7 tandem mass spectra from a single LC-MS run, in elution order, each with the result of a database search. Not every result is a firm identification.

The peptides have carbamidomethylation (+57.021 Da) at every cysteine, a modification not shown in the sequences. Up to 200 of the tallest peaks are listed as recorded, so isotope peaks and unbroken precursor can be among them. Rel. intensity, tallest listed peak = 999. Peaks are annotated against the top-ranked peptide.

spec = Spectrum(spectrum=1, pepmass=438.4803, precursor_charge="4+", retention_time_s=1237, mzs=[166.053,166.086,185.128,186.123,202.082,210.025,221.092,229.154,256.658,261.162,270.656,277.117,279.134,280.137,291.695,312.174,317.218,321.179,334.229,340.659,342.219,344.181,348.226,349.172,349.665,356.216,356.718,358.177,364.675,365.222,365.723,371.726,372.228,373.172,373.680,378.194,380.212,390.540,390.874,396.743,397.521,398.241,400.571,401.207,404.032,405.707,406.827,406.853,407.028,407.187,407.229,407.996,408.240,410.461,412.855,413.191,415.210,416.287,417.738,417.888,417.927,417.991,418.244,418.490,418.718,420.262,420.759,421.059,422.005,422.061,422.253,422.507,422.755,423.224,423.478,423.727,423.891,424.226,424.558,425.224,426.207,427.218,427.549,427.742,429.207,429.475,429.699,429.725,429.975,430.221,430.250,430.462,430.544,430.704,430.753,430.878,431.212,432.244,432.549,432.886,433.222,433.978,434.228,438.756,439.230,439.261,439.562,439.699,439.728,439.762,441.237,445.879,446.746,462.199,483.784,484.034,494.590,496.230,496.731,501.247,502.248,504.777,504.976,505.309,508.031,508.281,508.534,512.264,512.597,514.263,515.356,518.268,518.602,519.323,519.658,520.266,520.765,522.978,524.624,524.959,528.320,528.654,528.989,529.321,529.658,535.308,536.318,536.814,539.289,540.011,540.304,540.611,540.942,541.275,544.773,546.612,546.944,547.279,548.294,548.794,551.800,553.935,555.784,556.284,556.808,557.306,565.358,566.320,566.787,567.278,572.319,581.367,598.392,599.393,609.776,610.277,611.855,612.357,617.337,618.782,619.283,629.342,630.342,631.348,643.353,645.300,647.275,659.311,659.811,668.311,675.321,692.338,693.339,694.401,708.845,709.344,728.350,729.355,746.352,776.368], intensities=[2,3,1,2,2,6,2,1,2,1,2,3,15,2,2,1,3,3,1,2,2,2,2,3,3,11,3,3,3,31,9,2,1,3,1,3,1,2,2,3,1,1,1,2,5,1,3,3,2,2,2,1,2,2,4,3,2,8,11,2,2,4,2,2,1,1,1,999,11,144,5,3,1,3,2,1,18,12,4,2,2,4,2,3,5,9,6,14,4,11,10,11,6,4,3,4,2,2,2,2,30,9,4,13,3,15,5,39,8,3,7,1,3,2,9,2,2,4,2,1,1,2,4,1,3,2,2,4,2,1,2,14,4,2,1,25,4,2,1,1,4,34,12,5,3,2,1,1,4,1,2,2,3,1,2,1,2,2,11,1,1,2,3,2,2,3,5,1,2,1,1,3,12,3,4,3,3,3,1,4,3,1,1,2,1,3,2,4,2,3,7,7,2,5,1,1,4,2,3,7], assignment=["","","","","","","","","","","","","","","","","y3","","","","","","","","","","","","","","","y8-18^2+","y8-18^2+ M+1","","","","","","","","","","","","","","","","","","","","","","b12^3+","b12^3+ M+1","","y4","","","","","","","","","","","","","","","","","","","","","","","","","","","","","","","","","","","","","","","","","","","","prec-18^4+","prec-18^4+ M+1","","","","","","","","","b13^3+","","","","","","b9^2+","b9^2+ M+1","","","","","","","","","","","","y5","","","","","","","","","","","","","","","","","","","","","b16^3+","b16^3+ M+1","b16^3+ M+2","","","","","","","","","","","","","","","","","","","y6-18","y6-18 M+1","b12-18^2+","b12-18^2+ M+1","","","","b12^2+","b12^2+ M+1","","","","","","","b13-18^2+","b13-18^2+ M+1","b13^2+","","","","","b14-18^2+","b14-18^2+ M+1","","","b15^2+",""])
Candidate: RMSGGDHLHSGTVVGKL
Reliability: about even
Alternatives: none close

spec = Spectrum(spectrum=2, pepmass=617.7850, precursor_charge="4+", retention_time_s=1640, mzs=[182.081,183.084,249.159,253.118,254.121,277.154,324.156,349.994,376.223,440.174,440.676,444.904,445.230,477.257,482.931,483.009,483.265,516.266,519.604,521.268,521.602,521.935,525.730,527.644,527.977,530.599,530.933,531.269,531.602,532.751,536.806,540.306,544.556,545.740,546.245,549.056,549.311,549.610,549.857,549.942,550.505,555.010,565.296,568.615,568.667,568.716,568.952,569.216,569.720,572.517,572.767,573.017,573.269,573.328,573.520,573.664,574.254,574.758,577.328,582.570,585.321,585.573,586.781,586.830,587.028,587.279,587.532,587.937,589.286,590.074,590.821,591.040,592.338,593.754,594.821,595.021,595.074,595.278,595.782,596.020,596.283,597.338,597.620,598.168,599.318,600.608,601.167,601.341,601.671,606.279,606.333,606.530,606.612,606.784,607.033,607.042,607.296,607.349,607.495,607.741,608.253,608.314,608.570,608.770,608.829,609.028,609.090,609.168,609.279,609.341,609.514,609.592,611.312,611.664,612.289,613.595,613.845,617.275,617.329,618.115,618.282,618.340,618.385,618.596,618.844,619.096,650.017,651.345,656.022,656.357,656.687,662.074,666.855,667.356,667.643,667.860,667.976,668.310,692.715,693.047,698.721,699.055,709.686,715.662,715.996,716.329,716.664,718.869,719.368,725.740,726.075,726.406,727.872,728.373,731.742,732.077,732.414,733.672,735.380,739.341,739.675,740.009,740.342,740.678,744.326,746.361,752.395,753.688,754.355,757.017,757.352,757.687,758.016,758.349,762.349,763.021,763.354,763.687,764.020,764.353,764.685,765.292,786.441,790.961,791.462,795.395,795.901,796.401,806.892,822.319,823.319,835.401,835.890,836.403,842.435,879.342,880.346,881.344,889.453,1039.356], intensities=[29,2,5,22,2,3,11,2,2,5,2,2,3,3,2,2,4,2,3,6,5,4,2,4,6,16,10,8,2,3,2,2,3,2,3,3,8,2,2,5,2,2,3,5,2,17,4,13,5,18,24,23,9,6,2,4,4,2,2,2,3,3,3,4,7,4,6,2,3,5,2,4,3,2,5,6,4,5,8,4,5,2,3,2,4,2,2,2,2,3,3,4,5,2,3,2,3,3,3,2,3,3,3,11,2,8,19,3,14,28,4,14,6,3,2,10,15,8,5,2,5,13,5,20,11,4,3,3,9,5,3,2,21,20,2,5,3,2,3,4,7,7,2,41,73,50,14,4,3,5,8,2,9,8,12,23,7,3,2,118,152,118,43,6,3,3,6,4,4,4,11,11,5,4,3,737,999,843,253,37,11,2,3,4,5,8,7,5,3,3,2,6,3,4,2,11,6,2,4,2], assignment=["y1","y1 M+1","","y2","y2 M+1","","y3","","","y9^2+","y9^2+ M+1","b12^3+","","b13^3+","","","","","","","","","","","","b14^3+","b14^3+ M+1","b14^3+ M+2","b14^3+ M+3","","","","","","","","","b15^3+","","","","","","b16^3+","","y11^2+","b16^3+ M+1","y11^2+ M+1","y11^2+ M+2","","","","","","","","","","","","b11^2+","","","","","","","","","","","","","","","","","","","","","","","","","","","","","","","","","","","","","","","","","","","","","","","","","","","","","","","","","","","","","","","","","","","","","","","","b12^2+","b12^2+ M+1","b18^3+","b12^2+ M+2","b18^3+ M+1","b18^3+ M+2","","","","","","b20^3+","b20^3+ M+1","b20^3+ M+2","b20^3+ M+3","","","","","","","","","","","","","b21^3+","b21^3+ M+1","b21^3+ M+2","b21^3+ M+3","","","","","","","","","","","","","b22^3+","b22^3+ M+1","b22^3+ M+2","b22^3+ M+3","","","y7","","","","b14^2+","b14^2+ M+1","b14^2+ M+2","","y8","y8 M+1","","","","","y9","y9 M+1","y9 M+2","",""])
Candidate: ILDSRGRQVGSYPCGGCHGSAAY
Reliability: about even
Alternatives: none close
Further peaks fit a co-eluting peptide: IYVKGKVVQPKQPDHTESRLF/4 at m/z 618.10, with 277.154 = b2; 376.223 = b3; 651.345 = y5; 752.395 = y6; 889.453 = y7

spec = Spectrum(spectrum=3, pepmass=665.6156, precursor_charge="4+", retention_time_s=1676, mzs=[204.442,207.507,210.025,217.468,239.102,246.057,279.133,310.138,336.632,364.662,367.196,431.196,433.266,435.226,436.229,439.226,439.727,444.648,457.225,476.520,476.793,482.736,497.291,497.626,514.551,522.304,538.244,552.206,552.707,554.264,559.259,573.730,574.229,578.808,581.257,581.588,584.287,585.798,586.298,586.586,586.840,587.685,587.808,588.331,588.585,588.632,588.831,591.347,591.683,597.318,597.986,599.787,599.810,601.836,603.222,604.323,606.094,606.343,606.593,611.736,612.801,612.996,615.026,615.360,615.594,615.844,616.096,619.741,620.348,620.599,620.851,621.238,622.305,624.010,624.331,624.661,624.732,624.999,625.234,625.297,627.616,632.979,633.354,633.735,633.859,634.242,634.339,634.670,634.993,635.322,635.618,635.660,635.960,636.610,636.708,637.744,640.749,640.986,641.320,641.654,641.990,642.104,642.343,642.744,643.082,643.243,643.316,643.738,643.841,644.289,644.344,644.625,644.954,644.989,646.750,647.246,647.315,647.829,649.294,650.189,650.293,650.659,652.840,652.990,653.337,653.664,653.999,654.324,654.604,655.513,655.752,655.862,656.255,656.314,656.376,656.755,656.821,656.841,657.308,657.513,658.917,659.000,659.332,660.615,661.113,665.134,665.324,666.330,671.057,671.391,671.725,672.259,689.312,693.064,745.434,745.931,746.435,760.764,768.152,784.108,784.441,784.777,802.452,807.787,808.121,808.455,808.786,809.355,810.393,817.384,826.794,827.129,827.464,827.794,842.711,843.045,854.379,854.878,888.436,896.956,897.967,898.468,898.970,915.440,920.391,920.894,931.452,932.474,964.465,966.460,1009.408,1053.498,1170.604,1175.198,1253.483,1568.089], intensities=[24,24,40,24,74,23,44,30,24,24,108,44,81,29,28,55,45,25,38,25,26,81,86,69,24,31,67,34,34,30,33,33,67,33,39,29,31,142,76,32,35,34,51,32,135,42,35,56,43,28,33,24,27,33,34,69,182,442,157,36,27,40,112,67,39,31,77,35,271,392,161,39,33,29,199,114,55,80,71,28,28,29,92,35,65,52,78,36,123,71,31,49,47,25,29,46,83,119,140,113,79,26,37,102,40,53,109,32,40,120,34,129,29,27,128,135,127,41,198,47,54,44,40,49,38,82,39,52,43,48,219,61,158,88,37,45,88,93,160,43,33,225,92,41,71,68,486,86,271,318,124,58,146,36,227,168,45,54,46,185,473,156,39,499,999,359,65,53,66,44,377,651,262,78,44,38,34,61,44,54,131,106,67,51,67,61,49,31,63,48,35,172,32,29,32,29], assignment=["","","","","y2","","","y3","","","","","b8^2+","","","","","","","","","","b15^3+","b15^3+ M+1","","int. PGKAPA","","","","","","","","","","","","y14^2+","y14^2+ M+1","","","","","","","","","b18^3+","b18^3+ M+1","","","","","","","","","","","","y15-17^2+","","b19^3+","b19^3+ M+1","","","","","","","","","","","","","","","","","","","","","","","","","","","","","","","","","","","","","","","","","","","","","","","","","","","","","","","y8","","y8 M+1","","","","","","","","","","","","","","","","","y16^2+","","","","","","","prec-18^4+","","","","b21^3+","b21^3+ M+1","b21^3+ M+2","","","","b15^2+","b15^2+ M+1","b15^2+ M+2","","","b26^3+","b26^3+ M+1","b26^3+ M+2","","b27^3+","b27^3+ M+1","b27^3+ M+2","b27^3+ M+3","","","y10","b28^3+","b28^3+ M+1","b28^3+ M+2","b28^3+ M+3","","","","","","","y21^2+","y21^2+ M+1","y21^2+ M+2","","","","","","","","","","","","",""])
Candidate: RLAPADKLPSRAAAAPGKAPAPGGGAAGY
Reliability: highly likely
Alternatives: none close
Modified residues: none
Order taken from the database: R1-L8, P9-A13, P16-K18, P20-A21, P22-A26

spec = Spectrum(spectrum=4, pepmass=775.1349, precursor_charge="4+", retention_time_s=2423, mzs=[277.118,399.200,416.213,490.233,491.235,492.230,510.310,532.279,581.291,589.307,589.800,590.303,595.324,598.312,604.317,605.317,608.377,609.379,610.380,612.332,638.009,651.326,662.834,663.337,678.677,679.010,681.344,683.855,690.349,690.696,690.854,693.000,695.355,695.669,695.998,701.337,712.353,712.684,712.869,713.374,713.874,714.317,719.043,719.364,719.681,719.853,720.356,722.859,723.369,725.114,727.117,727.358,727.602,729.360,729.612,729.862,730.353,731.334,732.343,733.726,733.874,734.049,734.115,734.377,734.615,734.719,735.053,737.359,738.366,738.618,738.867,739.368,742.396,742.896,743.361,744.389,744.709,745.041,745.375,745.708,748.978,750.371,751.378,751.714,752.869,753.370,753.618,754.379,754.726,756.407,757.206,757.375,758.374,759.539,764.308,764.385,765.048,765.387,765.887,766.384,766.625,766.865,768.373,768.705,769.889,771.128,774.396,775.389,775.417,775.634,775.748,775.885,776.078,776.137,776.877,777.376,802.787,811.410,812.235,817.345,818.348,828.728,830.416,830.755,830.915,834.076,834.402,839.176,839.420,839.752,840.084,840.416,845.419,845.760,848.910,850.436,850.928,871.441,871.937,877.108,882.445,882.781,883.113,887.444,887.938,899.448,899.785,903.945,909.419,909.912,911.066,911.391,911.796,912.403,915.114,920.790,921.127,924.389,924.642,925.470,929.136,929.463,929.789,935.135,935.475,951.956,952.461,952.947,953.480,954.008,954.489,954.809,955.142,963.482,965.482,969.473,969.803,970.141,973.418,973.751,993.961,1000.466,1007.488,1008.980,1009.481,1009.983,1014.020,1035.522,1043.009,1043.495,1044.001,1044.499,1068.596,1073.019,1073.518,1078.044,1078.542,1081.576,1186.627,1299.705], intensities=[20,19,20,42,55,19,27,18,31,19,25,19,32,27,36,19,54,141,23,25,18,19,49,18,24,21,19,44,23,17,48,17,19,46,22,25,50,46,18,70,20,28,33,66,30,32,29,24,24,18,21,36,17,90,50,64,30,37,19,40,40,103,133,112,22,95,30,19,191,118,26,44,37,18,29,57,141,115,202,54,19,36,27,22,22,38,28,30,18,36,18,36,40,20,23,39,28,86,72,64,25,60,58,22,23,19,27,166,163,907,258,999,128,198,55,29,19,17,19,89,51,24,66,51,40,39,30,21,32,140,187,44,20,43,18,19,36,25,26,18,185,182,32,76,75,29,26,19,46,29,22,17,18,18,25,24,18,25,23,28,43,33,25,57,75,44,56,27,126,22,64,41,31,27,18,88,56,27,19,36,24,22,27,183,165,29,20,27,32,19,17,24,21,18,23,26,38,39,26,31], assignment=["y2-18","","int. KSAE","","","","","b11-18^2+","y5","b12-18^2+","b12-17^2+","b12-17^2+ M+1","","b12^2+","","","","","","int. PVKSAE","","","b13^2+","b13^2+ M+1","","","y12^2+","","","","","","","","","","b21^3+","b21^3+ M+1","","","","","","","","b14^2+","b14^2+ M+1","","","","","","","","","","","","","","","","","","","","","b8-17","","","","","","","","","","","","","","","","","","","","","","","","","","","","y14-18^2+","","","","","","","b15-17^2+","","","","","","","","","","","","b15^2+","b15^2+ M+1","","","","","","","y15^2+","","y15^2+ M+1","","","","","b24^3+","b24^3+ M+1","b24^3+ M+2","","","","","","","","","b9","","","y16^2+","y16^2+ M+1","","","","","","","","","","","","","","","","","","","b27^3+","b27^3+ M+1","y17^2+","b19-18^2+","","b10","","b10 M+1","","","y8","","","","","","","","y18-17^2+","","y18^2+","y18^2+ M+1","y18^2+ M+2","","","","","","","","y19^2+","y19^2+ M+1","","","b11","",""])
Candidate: [Gln->pyro-Glu]-QGAVGRTTQAKNENNPSGQGRWPVKSAEF
Reliability: highly likely
Alternatives: none close
Modified residues: cyclisation to pyroglutamate on the N-terminus
Order taken from the database: Q1-Q9, P16-S17, G18-R21, W22-V24, K25-A27, E28-F29

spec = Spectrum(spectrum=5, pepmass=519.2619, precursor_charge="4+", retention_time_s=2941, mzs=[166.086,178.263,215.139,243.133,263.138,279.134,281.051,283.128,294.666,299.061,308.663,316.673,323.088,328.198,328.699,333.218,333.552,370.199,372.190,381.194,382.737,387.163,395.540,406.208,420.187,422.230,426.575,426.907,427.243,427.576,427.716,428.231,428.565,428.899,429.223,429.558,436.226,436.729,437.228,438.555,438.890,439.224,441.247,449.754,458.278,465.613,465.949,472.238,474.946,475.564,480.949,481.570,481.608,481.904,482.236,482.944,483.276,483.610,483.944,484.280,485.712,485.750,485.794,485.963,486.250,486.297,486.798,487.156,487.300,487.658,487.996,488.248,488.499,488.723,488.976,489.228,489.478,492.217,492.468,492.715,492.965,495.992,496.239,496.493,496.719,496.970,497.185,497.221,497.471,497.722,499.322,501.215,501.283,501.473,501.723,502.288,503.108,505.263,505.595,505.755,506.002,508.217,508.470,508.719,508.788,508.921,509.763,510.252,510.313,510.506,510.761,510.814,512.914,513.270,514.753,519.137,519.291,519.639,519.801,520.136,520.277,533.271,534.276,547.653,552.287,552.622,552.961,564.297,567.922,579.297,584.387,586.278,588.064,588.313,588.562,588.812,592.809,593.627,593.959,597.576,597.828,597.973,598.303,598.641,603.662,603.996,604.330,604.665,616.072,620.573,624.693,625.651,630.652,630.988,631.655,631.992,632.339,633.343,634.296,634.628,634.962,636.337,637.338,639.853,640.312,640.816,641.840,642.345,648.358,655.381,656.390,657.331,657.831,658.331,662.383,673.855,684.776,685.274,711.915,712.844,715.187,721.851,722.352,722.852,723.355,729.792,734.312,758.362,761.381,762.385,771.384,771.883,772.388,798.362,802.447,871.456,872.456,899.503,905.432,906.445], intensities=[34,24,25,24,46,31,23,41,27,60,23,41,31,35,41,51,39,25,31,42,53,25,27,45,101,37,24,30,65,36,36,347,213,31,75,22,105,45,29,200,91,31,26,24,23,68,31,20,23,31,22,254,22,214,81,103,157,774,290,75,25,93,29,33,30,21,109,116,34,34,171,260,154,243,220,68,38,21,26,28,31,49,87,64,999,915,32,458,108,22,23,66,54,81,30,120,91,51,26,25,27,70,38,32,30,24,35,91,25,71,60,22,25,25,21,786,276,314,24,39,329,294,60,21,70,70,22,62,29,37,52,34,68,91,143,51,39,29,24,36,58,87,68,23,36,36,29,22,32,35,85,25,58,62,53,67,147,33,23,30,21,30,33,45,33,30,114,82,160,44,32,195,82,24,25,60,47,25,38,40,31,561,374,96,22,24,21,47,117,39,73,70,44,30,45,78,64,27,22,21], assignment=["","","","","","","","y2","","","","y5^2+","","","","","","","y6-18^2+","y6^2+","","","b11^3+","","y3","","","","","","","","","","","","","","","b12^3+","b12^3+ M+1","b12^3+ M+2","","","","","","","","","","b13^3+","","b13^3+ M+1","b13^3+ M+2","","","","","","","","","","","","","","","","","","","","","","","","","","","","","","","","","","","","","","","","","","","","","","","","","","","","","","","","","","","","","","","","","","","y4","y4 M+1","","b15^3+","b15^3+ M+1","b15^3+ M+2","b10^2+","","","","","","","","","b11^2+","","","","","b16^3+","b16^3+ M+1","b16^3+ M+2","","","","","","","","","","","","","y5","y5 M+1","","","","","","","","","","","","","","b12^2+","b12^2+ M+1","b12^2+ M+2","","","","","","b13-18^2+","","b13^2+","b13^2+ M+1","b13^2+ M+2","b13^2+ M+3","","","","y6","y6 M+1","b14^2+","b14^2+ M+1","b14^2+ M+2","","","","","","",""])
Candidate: VM[Oxidation]RADKPIAEGEEVLHTY
Reliability: highly likely
Alternatives: none close
Modified residues: oxidation on M2
Order taken from the database: V1-E10, T17-Y18

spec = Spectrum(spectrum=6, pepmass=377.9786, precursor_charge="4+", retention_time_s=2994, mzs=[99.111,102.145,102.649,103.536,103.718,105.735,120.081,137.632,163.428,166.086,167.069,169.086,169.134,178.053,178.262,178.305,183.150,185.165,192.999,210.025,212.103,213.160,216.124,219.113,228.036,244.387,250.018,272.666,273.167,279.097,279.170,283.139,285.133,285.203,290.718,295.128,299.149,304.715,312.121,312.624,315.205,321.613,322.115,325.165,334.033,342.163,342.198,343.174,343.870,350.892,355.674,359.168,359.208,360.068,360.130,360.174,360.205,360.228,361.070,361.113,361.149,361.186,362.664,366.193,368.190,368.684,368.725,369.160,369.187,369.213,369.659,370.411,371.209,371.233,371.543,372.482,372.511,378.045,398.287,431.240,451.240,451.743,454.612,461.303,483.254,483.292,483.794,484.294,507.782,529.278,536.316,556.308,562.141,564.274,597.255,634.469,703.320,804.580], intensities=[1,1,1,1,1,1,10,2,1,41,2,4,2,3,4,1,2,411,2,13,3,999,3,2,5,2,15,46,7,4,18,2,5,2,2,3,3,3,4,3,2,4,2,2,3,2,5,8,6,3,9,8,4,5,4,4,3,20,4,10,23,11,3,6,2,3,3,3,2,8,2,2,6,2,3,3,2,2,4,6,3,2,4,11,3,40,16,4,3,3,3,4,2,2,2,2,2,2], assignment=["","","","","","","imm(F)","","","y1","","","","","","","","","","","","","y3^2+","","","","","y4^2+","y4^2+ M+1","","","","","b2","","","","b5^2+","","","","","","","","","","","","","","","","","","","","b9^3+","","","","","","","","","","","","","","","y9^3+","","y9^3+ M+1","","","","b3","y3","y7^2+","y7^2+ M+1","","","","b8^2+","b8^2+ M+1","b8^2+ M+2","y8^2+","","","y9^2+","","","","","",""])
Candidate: RKLPLLEDIHKF
Reliability: highly likely
Alternatives: none close
Modified residues: none
Order taken from the database: R1-K2, L6-D8, H10-K11

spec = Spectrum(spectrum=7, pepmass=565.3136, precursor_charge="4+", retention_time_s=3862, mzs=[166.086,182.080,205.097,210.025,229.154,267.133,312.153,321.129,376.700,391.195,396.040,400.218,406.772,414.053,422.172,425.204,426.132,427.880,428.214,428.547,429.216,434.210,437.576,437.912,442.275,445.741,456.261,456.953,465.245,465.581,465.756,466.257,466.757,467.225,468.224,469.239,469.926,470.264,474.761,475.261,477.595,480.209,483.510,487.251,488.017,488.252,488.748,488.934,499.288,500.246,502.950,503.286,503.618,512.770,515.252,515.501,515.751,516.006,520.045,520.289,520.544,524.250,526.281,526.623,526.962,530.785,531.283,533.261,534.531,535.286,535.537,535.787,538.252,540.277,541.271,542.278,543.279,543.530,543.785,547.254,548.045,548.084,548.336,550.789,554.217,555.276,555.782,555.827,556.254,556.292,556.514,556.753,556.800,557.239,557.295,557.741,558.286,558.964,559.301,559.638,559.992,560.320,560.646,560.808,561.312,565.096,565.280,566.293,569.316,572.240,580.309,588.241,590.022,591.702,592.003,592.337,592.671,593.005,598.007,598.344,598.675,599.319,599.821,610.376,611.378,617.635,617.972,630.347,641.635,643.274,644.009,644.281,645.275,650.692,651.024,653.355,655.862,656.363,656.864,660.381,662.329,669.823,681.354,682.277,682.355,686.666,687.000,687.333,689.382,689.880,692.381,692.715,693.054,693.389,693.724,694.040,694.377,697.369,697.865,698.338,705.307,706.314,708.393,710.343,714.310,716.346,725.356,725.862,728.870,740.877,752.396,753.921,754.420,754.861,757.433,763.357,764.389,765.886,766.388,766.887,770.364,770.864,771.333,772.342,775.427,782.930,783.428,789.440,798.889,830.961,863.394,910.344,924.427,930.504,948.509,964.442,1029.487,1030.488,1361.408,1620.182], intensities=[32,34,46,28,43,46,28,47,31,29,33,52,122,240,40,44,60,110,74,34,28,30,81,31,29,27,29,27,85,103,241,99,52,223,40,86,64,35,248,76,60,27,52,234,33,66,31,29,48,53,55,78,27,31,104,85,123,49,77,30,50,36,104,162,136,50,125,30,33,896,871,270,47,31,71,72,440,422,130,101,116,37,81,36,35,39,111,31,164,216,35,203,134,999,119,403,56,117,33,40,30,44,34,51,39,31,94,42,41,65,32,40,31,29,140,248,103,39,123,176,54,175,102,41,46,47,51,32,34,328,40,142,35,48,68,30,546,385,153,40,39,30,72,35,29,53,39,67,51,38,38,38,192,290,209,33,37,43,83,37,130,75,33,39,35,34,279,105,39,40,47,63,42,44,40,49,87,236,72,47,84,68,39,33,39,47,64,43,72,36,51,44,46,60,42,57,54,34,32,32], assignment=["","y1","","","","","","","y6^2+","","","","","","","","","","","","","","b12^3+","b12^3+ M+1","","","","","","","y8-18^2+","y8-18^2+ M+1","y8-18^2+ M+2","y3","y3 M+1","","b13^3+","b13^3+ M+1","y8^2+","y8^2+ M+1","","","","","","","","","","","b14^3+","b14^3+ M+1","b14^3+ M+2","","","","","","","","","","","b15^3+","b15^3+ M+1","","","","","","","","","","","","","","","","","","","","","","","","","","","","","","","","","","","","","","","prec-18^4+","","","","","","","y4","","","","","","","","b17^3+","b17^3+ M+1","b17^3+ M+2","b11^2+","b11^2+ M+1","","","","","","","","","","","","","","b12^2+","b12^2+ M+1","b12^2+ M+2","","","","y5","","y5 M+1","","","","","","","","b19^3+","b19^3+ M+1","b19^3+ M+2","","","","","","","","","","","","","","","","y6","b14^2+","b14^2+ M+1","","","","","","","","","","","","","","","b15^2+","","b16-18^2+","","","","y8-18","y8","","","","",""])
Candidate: RRTALQAEAEALPVATIERY
Reliability: highly likely
Alternatives: none close
Modified residues: none
Order taken from the database: R1-A11, E18-R19

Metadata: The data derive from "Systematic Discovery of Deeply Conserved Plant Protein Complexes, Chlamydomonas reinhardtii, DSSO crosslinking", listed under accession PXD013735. The material is from Chlamydomonas reinhardtii. Co-fractionation and crosslinking mass spectrometry to discover conserved protein complexes in Chlamydomonas reinhardtii. A native cell extract was separated by size exclusion chromatography. Each fraction was crosslinked with DSSO and digested with trypsin or chymotrypsin, and each digest was run twice. enzyme=chymotrypsin. Precursors were fragmented using CID; instrument: Orbitrap Fusion Lumos.